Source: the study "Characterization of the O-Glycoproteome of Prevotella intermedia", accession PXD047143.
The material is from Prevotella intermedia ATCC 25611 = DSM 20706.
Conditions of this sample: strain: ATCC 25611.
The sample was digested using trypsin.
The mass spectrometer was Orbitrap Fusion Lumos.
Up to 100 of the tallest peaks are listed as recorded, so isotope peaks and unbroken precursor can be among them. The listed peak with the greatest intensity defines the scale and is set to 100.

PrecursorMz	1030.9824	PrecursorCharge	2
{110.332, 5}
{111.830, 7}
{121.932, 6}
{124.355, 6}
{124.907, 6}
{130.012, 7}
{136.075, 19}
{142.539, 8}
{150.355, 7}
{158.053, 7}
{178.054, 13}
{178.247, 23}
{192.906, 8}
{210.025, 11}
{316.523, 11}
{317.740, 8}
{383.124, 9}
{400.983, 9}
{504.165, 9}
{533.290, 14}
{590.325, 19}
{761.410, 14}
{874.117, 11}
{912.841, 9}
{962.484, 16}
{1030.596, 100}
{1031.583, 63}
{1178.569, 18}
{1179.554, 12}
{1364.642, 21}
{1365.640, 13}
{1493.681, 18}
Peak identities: y6+ = 590.325 | y9+ = 962.484 | y11+ = 1178.569 | y12+ = 1364.642 | y13+ = 1493.681 | imm. Y = 136.075 | y12+ iso1 = 1365.640
Ranking:
1. YGYALEWTDKEDGTTVGR	90%
PTMs: none
Mass error: +0.8 ppm
Share of listed intensity explained: 24%
Cleavages seen: 5 of 17
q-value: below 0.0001
Order not fixed by the main ion series: Y1-L5, T8-D9, K10-D12, G13-R18